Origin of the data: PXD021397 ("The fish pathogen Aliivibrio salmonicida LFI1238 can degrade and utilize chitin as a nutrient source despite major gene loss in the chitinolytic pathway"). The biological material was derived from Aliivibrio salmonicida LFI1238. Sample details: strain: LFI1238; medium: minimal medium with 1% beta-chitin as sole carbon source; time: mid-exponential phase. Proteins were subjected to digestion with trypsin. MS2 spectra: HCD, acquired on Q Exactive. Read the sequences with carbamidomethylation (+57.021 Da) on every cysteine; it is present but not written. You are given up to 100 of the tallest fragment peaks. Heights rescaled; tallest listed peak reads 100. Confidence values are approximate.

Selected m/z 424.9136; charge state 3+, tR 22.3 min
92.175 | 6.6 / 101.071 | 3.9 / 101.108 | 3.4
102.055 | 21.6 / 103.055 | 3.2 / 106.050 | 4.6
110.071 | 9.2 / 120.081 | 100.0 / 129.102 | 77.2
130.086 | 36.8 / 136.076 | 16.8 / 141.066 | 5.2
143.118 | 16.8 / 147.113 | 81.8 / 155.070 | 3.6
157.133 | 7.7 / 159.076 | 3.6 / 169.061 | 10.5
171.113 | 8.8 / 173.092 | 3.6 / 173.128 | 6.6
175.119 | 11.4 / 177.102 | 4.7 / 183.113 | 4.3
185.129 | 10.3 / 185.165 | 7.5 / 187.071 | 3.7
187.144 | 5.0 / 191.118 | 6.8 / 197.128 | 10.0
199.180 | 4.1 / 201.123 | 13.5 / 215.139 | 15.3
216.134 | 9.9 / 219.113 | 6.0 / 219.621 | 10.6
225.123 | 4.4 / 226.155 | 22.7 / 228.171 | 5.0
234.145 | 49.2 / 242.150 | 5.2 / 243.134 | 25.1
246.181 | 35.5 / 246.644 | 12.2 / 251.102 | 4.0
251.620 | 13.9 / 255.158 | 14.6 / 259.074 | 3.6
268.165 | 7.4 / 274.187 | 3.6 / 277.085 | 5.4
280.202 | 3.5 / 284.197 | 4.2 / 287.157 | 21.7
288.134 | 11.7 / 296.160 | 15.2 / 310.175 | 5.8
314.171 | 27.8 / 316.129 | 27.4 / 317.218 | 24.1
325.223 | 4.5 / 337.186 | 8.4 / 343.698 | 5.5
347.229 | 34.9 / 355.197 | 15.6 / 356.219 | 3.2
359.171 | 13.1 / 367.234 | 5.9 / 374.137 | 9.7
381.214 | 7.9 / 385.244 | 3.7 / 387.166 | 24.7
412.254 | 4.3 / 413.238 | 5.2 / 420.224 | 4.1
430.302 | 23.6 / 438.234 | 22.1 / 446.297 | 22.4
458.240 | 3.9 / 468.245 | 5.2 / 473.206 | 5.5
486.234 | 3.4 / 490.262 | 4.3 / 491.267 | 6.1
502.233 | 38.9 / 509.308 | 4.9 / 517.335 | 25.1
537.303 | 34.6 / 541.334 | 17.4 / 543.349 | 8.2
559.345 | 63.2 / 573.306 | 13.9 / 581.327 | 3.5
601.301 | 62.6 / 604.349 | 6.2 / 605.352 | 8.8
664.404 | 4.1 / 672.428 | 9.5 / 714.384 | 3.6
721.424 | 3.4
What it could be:
  KPEM(ox)VIELAVK (99%)
PTMs: oxidation on M4
Monoisotopic mass: 1271.7159 Da
Mass error: +2.4 ppm
Bonds covered: 9 of 10
Taxon: Aliivibrio salmonicida
Neutral mass: 1271.719 Da
Fragment matches: 101.108 a1; 102.055 immonium E; 129.102 y1-H2O; 130.086 y1-NH3; 147.113 y1; 226.155 b2; 228.171 y2-H2O; 246.181 y2; 251.620 b4²⁺; 284.197 internal LAV; 296.160 internal ELA-H2O; 314.171 internal ELA; 317.218 y3; 337.186 b3-H2O; 355.197 b3; 356.219 internal IEL; 374.137 internal PEM(ox); 413.238 internal ELAV; 430.302 y4; 438.234 b4-CH4SO; 473.206 internal PEM(ox)V; 502.233 b4; 537.303 b5-CH4SO; 541.334 y5-H2O; 559.345 y5; 573.306 a5; 601.301 b5; 672.428 y6; 714.384 b6